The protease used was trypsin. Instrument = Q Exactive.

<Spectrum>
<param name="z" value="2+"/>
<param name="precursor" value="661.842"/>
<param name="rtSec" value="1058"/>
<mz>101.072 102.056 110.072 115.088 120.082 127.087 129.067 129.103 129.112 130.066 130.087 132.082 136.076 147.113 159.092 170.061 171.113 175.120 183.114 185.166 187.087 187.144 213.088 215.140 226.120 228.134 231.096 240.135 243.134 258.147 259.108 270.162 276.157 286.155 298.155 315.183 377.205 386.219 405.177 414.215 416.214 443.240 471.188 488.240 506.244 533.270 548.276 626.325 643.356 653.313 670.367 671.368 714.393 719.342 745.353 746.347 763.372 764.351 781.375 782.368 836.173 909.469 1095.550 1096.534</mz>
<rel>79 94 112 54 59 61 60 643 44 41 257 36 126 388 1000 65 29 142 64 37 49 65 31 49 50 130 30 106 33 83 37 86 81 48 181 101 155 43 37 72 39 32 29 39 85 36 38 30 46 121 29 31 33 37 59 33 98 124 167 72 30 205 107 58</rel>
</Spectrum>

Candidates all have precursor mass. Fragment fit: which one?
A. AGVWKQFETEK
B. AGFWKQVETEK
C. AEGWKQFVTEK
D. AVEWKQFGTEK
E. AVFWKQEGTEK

Selected: A, AGVWKQFETEK. Number of matched b and y ions: 14 for A, 6 for B, 4 for C, 5 for D and 5 for E.

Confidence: 0.99
Assignments: a2 at 101.07, imm(E) at 102.06, imm(F) at 120.08, b2 at 129.07, y1-H2O at 129.10, y1-NH3 at 130.09, y1 at 147.11, imm(W) at 159.09, ET-H2O internal at 213.09, b3 at 228.13, ET internal at 231.10, y2-H2O at 258.15, y2 at 276.16, VW internal at 286.16, WK internal at 315.18, y3 at 377.21, a4 at 386.22, QFE internal at 405.18, b4 at 414.22, WKQ internal at 443.24, y4-H2O at 488.24, y4 at 506.24, KQFE internal at 533.27, y8^2 at 548.28, y10^2 at 626.33, y5 at 653.31, b6 at 670.37, y6-H2O at 763.37, y6-NH3 at 764.35, y6 at 781.38, y7 at 909.47, y8 at 1095.55